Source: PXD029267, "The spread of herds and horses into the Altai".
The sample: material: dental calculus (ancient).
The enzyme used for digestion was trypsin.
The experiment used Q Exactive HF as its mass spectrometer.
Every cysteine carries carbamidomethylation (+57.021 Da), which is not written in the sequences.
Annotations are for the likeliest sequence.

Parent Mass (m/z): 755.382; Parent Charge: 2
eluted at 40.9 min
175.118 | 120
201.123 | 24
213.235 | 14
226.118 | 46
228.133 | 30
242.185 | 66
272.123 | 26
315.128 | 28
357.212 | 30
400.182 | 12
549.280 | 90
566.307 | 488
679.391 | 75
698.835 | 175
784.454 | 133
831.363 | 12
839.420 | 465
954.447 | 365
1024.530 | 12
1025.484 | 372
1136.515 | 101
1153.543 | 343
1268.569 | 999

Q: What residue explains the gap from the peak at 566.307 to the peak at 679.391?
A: The spacing comes out at 113.084. That corresponds to leucine or isoleucine (L/I), residue mass 113.084.

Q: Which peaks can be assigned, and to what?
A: y10 = 1268.569, y4 = 566.307, y6 = 839.420, y8 = 1025.484, y7 = 954.447, y9 = 1153.543, y11^2 = 698.835, y1 = 175.118, y9-NH3 = 1136.515, y4-NH3 = 549.280, y5 = 679.391, b2 = 242.185, b3 = 357.212, int. N[+0.9840]QA = 315.128, b7 = 831.363

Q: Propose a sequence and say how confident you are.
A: IKN[+0.9840]QADCIPFFR
Estimated confidence: 0.99

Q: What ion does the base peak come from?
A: m/z 1268.569 corresponds to y10, i.e. the last 10 residues (NQADCIPFFR), charge 1+.

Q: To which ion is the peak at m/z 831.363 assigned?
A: The ion at m/z 831.363 is b7, corresponding to the first 7 residues (IKNQADC), charge 1+.

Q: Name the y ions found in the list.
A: y1, y4, y5, y6, y7, y8, y9, y10 and y11.